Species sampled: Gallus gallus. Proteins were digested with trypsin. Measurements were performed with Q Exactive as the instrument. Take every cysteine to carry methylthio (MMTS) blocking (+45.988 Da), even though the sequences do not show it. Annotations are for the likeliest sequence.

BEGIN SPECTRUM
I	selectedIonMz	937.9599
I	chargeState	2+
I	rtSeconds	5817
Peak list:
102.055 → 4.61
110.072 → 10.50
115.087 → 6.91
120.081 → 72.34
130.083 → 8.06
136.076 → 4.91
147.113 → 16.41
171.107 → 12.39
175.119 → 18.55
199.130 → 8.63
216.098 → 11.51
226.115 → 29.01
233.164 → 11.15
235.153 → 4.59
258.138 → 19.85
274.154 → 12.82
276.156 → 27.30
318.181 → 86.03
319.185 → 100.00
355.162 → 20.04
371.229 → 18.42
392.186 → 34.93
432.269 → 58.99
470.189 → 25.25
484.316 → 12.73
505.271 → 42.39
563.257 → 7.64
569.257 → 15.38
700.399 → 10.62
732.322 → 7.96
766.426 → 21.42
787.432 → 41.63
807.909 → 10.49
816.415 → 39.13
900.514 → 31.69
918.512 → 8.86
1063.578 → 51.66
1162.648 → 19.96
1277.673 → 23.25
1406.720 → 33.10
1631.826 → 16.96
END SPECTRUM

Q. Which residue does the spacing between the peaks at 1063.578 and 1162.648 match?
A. Measured gap 99.070 versus residue mass 99.068: a match to valine (V).

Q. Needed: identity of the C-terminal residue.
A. It is arginine (R).

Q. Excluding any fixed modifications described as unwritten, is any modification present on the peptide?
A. No.

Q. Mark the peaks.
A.
- y9, 1063.578
- y7, 787.432
- y14(2+), 816.415
- y12, 1406.720
- y8, 900.514
- internal-PQED, 470.189
- y11, 1277.673
- internal-EPQ, 355.162
- y10, 1162.648
- y1, 175.119
- y14, 1631.826
- internal-PQEDV, 569.257
- a2, 216.098
- y6, 700.399
- y14-NH3(2+), 807.909
- internal-PQEDVY, 732.322
- immonium Y, 136.076
- immonium E, 102.055

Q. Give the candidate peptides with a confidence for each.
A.
1. NEPQEDVYISSELPVR (99%)

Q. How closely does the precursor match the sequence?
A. The calculated value is m/z 937.9602, and the resulting error is -0.3 ppm.

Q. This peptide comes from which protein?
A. Mitochondrial antiviral signaling protein (MAVS, A0A8V0YWE2), residues 288 to 303 (shared; other genes: 1).

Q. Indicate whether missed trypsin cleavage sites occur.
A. No.

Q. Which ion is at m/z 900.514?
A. What appears at m/z 900.514 is y8, namely the last 8 residues (ISSELPVR), charge 1+.